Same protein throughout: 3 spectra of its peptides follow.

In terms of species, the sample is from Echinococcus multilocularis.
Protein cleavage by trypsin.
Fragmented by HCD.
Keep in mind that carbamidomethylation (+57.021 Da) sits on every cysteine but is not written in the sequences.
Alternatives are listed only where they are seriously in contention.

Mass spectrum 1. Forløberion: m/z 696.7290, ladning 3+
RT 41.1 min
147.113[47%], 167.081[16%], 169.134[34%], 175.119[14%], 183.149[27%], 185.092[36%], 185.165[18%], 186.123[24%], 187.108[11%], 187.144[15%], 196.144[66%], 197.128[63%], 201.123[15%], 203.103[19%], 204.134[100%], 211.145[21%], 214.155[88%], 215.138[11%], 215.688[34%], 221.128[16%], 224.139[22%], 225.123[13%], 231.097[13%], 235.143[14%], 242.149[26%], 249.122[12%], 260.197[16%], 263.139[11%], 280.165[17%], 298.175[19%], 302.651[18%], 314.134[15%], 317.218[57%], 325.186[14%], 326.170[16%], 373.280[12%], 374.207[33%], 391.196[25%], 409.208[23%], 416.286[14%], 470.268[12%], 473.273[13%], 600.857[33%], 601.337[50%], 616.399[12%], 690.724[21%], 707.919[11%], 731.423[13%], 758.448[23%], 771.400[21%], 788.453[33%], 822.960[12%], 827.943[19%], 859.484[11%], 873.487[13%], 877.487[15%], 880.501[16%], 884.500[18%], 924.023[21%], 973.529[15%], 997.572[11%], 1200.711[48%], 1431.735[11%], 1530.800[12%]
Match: QITTETTIPDRFVGLVIGK
Confidence: secure
Could also be: none close
Marked peaks:
147.113[47%] [y1], 167.081[16%] [none], 169.134[34%] [none], 175.119[14%] [none], 183.149[27%] [internal IP-CO], 185.092[36%] [internal TT-H2O], 185.165[18%] [none], 186.123[24%] [y2-H2O], 187.108[11%] [y2-NH3], 187.144[15%] [internal IT-CO], 196.144[66%] [none], 197.128[63%] [internal IT-H2O], 201.123[15%] [none], 203.103[19%] [internal TT], 204.134[100%] [y2], 211.145[21%] [internal IP], 214.155[88%] [a2], 215.138[11%] [internal IT], 215.688[34%] [none], 221.128[16%] [none], 224.139[22%] [b2-H2O], 225.123[13%] [b2-NH3], 231.097[13%] [internal TE], 235.143[14%] [none], 242.149[26%] [b2], 249.122[12%] [none], 260.197[16%] [none], 263.139[11%] [none], 280.165[17%] [none], 298.175[19%] [none], 302.651[18%] [none], 314.134[15%] [none], 317.218[57%] [y3], 325.186[14%] [b3-H2O], 326.170[16%] [b3-NH3], 373.280[12%] [none], 374.207[33%] [none], 391.196[25%] [none], 409.208[23%] [none], 416.286[14%] [y4], 470.268[12%] [none], 473.273[13%] [none], 600.857[33%] [y11++], 601.337[50%] [none], 616.399[12%] [none], 690.724[21%] [parent-H2O+++], 707.919[11%] [y13++], 731.423[13%] [none], 758.448[23%] [y14++], 771.400[21%] [b14-H2O++], 788.453[33%] [none], 822.960[12%] [y15++], 827.943[19%] [b15-H2O++], 859.484[11%] [none], 873.487[13%] [y16++], 877.487[15%] [none], 880.501[16%] [none], 884.500[18%] [none], 924.023[21%] [y17++], 973.529[15%] [none], 997.572[11%] [none], 1200.711[48%] [y11], 1431.735[11%] [none], 1530.800[12%] [none]

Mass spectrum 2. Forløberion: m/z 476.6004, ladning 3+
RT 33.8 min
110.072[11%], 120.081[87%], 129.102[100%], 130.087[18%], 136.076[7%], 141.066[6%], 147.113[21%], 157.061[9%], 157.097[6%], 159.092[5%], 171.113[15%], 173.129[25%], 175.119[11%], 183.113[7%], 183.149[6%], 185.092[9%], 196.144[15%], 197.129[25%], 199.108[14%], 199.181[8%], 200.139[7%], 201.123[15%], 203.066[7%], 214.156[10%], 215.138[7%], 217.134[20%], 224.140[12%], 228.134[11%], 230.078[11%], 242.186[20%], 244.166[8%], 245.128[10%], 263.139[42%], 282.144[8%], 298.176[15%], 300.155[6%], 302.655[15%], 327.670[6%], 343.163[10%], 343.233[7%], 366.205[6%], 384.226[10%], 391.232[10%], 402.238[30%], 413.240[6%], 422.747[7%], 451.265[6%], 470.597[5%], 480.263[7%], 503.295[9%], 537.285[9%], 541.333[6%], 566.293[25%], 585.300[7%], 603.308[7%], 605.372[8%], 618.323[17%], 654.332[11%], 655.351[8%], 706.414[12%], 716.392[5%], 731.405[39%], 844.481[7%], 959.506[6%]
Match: QLLNDIIDRAEK
Confidence: secure
Could also be: none close
Marked peaks:
110.072[11%] [none], 120.081[87%] [none], 129.102[100%] [y1-H2O], 130.087[18%] [y1-NH3], 136.076[7%] [none], 141.066[6%] [none], 147.113[21%] [y1], 157.061[9%] [none], 157.097[6%] [none], 159.092[5%] [none], 171.113[15%] [none], 173.129[25%] [none], 175.119[11%] [none], 183.113[7%] [none], 183.149[6%] [none], 185.092[9%] [none], 196.144[15%] [none], 197.129[25%] [none], 199.108[14%] [none], 199.181[8%] [none], 200.139[7%] [none], 201.123[15%] [none], 203.066[7%] [none], 214.156[10%] [a2], 215.138[7%] [none], 217.134[20%] [none], 224.140[12%] [b2-H2O], 228.134[11%] [none], 230.078[11%] [none], 242.186[20%] [none], 244.166[8%] [none], 245.128[10%] [none], 263.139[42%] [none], 282.144[8%] [none], 298.176[15%] [none], 300.155[6%] [none], 302.655[15%] [none], 327.670[6%] [none], 343.163[10%] [internal LND], 343.233[7%] [none], 366.205[6%] [y6++], 384.226[10%] [none], 391.232[10%] [none], 402.238[30%] [none], 413.240[6%] [none], 422.747[7%] [y7++], 451.265[6%] [b4-H2O], 470.597[5%] [parent-H2O+++], 480.263[7%] [y8++], 503.295[9%] [y4], 537.285[9%] [y9++], 541.333[6%] [none], 566.293[25%] [b5-H2O], 585.300[7%] [none], 603.308[7%] [none], 605.372[8%] [none], 618.323[17%] [y5], 654.332[11%] [none], 655.351[8%] [none], 706.414[12%] [none], 716.392[5%] [none], 731.405[39%] [y6], 844.481[7%] [y7], 959.506[6%] [y8]

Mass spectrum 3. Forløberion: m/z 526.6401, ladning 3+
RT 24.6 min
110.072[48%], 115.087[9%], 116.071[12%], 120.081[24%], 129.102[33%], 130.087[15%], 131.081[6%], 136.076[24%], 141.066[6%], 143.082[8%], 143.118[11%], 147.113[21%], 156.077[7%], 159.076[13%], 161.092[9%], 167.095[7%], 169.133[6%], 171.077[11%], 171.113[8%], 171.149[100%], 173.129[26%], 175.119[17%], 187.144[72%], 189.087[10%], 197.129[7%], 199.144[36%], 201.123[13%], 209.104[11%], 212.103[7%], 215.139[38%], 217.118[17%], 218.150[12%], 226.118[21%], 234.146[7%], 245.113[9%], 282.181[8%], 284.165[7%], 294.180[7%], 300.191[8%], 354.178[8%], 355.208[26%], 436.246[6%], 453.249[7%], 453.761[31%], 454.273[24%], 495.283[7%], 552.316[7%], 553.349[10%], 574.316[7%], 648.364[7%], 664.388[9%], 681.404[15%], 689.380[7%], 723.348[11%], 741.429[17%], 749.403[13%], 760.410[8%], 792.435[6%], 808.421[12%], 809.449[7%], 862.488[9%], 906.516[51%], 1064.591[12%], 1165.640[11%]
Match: VVTLTGTPQQVVHAK
Confidence: secure
Could also be: none close
Marked peaks:
110.072[48%] [imm. H], 115.087[9%] [none], 116.071[12%] [none], 120.081[24%] [none], 129.102[33%] [y1-H2O], 130.087[15%] [y1-NH3], 131.081[6%] [internal TG-CO], 136.076[24%] [none], 141.066[6%] [internal TG-H2O], 143.082[8%] [none], 143.118[11%] [none], 147.113[21%] [y1], 156.077[7%] [none], 159.076[13%] [internal TG], 161.092[9%] [none], 167.095[7%] [none], 169.133[6%] [none], 171.077[11%] [none], 171.113[8%] [none], 171.149[100%] [a2], 173.129[26%] [none], 175.119[17%] [none], 187.144[72%] [internal TL-CO], 189.087[10%] [none], 197.129[7%] [internal TL-H2O], 199.144[36%] [b2], 201.123[13%] [y2-NH3], 209.104[11%] [internal HA], 212.103[7%] [none], 215.139[38%] [internal TL], 217.118[17%] [none], 218.150[12%] [y2], 226.118[21%] [internal PQ], 234.146[7%] [none], 245.113[9%] [none], 282.181[8%] [b3-H2O], 284.165[7%] [none], 294.180[7%] [none], 300.191[8%] [b3], 354.178[8%] [internal PQQ], 355.208[26%] [y3], 436.246[6%] [none], 453.249[7%] [internal PQQV], 453.761[31%] [y8++], 454.273[24%] [y4], 495.283[7%] [y9-H2O++], 552.316[7%] [internal PQQVV], 553.349[10%] [y5], 574.316[7%] [y11-H2O++], 648.364[7%] [none], 664.388[9%] [none], 681.404[15%] [y6], 689.380[7%] [none], 723.348[11%] [none], 741.429[17%] [none], 749.403[13%] [none], 760.410[8%] [none], 792.435[6%] [y7-NH3], 808.421[12%] [none], 809.449[7%] [none], 862.488[9%] [none], 906.516[51%] [y8], 1064.591[12%] [y10], 1165.640[11%] [y11]

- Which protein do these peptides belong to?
  Far upstream fuse binding protein (A0A068Y9H3).

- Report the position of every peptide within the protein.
  QITTETTIPDRFVGLVIGK (47-65), VVTLTGTPQQVVHAK (93-107), QLLNDIIDRAEK (108-119).

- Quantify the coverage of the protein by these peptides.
  They cover 46 of 519 residues (9%).